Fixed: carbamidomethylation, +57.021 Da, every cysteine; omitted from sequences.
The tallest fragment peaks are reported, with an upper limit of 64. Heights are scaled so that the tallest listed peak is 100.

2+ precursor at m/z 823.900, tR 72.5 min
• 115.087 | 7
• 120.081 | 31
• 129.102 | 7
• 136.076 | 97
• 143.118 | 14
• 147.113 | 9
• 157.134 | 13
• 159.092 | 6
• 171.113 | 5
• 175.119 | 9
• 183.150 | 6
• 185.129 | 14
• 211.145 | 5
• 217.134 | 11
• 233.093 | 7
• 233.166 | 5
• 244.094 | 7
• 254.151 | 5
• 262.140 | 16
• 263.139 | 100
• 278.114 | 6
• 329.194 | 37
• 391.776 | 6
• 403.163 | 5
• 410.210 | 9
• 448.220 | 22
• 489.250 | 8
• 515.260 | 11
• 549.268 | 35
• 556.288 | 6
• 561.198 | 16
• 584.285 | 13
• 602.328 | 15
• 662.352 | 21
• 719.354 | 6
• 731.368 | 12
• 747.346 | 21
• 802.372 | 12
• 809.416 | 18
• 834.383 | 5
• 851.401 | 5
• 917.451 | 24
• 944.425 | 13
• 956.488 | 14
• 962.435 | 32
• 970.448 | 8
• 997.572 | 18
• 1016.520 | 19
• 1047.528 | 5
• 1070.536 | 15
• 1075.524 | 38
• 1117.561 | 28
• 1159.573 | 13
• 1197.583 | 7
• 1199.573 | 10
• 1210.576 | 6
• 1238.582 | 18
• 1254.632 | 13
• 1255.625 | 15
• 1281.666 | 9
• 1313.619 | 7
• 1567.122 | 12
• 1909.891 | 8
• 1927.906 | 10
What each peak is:
* 120.081 = immonium F
* 129.102 = y1-H2O
* 136.076 = immonium Y
* 143.118 = a2
* 147.113 = y1
* 159.092 = immonium W
* 171.113 = b2
* 262.140 = y2
* 403.163 = int(TWD)
* 448.220 = b4
* 549.268 = y4
* 662.352 = y5
* 809.416 = y6
* 956.488 = y7
* 1070.536 = y8
* 1199.573 = b10
* 1313.619 = y10
Likeliest peptide: GLYNENFFLTWDK
Posterior probability: 99%
Modified residues: none
Chemical formula: C79H107N17O22
Calculated mass: 1645.7777 Da
Cleavages seen: 11 of 12
Observed mass: 1645.785 Da
Order taken from the database: G1-L2

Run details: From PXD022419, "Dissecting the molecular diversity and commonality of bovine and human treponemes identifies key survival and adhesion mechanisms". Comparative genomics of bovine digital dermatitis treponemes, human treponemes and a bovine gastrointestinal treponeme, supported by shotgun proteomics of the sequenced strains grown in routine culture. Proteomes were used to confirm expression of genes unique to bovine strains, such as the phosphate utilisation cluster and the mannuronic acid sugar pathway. Conditions of this sample: organism: Treponema phagedenis; material: cell pellet. Digestion protease: trypsin. Instrument | Q Exactive.